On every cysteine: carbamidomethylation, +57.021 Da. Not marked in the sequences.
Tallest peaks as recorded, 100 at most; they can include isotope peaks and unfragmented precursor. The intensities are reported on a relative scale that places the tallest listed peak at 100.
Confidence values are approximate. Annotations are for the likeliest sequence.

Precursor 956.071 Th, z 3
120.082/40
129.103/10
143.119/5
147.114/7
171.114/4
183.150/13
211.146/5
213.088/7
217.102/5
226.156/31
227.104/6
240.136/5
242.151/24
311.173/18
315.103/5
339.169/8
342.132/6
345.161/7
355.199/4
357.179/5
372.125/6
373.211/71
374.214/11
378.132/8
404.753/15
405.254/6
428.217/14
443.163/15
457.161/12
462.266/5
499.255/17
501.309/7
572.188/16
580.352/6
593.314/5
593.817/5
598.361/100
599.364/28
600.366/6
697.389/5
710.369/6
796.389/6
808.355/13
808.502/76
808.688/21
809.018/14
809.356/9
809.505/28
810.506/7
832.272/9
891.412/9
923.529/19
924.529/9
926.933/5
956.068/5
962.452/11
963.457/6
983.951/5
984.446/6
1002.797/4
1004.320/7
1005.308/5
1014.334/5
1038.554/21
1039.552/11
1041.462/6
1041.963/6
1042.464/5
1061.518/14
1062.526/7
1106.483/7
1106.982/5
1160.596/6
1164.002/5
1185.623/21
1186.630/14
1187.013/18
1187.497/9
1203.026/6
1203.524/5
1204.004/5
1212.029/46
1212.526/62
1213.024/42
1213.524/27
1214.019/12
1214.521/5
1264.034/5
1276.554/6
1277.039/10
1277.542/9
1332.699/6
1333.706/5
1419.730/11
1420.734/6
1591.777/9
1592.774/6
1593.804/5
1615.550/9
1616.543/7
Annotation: 120.082 [imm F], 129.103 [y1-H2O], 143.119 [GL-CO internal], 147.114 [y1], 171.114 [GL internal], 183.150 [PI-CO internal], 211.146 [PI internal], 213.088 [PD internal], 226.156 [PK internal], 227.104 [PE internal], 242.151 [y4-H2O 2+], 342.132 [PDE internal], 355.199 [y3-H2O], 373.211 [y3], 374.214 [y3 M+1], 378.132 [FDD internal], 404.753 [y7 2+], 405.254 [y7 2+ M+1], 457.161 [PDED internal], 462.266 [y8 2+], 501.309 [y4], 572.188 [PDEDD internal], 580.352 [y5-H2O], 593.314 [y10 2+], 593.817 [y10 2+ M+1], 598.361 [y5], 599.364 [y5 M+1], 600.366 [y5 M+2], 710.369 [y12 2+], 796.389 [y14 2+], 808.502 [y7], 923.529 [y8], 924.529 [y8 M+1], 983.951 [y17 2+], 984.446 [y17 2+ M+1], 1038.554 [y9], 1039.552 [y9 M+1], 1041.462 [y18 2+], 1041.963 [y18 2+ M+1], 1042.464 [y18 2+ M+2], 1185.623 [y10], 1186.630 [y10 M+1], 1203.026 [y21-H2O 2+], 1203.524 [y21-H2O 2+ M+1], 1212.029 [y21 2+], 1212.526 [y21 2+ M+1], 1213.024 [y21 2+ M+2], 1213.524 [y21 2+ M+3], 1332.699 [y11], 1333.706 [y11 M+1], 1419.730 [y12], 1420.734 [y12 M+1], 1591.777 [y14], 1592.774 [y14 M+1]
Sequence: (+42.01)-AGLCPDEDDMEGDSFFDDPIPKPEK (probable, 90%)
Elemental formula: C123H180N28O47S2; Calculated monoisotopic mass: 2865.1997 Da; Matched intensity: 69%; Protein's organism: Homo sapiens; Measured neutral mass: 2865.191 Da; Stretches of unproven order: A1-C4, P5-E7, D9-E11, G12-D13, P19-I20, P23-E24

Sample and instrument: The analysed material came from Homo sapiens. Protease used: trypsin. The spectra were recorded with HCD fragmentation.